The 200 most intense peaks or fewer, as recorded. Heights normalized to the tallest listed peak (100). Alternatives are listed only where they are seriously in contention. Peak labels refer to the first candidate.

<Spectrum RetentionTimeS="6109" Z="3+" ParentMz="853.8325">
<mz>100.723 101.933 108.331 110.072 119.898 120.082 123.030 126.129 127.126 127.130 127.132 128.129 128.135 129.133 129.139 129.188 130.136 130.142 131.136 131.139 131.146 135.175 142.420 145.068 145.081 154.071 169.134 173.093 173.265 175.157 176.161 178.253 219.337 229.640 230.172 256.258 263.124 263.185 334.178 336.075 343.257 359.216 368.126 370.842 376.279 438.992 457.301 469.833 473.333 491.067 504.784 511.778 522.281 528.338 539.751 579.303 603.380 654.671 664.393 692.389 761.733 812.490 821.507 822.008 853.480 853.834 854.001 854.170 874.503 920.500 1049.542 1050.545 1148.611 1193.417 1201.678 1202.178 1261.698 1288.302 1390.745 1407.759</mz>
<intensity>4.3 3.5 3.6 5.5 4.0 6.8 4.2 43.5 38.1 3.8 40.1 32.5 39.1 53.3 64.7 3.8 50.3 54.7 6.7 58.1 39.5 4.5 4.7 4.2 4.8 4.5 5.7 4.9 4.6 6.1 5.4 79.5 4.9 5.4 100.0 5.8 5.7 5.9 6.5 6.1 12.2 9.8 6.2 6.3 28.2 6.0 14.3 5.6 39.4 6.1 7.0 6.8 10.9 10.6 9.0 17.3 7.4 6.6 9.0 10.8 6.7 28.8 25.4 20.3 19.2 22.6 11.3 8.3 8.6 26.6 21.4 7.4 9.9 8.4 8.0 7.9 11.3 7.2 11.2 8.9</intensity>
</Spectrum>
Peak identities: 376.279 y1, 473.333 y2, 812.490 y5, 359.216 b1, 522.281 b2, 579.303 b3, 692.389 b4, 920.500 b6, 1049.542 b7, 1148.611 b8, 1261.698 b9, 1390.745 b10, 874.503 b11(2+), 664.393 a4, 853.834 precursor(3+), 334.178 internal-YGL, 230.172 tag ion, 126.129 reporter ion, 127.126 reporter ion, 127.130 reporter ion, 127.132 reporter ion, 128.129 reporter ion, 128.135 reporter ion, 129.133 reporter ion, 129.139 reporter ion, 130.136 reporter ion, 130.142 reporter ion, 131.136 reporter ion, 131.139 reporter ion, 131.146 reporter ion, 854.170 precursor(3+) isotope, 1050.545 b7 isotope
Potential peptides: {"[TMT6plex]-EYGLIDEVLEK[TMT6plex]PNQPK[TMT6plex]": 0.99}
Error: +7.5 ppm | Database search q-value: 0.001 | From protein: ATP-dependent Clp protease proteolytic subunit 2 (clpP2, Q24S49) | Protein positions: 186-201 | Residues the ladder does not order: I5-D6, P12-Q14

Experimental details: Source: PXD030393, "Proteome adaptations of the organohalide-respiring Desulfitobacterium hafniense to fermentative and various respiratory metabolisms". Sample species: Desulfitobacterium hafniense DCB-2. Sample conditions: strain: DCB-2; material: cells; extract: OFF-Gel peptide fraction; fraction: 02. The digesting enzyme was trypsin. Precursors were fragmented using HCD; instrument: Orbitrap Fusion Lumos.